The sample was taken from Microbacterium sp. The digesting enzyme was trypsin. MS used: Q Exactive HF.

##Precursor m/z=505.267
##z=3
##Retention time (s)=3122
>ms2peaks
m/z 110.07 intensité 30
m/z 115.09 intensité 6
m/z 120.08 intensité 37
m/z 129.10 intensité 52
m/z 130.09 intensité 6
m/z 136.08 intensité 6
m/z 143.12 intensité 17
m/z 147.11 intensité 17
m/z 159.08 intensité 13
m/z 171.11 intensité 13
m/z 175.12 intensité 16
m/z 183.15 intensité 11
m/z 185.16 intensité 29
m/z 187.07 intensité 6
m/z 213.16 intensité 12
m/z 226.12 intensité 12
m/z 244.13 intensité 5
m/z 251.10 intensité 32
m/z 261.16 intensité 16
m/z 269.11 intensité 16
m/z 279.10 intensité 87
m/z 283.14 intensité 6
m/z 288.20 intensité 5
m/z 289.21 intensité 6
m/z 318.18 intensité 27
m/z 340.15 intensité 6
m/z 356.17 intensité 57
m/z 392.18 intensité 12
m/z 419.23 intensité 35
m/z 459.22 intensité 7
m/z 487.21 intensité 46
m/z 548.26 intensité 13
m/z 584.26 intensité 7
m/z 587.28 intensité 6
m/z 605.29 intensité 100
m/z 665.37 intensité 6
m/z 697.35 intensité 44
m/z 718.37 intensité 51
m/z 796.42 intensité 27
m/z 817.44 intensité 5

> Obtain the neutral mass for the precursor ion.
By the relation M = (m/z − 1.00728) × 3, M is 1512.779 Da.

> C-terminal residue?
K, lysine.

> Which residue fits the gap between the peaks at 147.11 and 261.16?
The residue matching the gap of 114.05 is asparagine (N), residue mass 114.04.

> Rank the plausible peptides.
FAHMPLVLGETGNK
Estimated confidence: very high, 99%

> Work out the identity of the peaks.
110.07  H immonium
120.08  F immonium
129.10  y1-H2O
130.09  y1-NH3
143.12  internal LG-CO
147.11  y1
159.08  internal TG
171.11  internal LG
185.16  internal LV-CO
187.07  internal GE
213.16  internal LV
244.13  y2-NH3
261.16  y2
269.11  internal HM
318.18  y3
340.15  internal AHM
356.17  b3
419.23  y4
459.22  a4
487.21  b4
548.26  y5
584.26  b5
587.28  y6-H2O
605.29  y6
697.35  b6
718.37  y7
796.42  b7
817.44  y8

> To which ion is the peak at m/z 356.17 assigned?
The ion b3 gives the peak at m/z 356.17; it corresponds to the first 3 residues (FAH), charge 1+.

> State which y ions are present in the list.
y1, y2, y3, y4, y5, y6, y7 and y8.

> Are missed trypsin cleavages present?
No missed sites.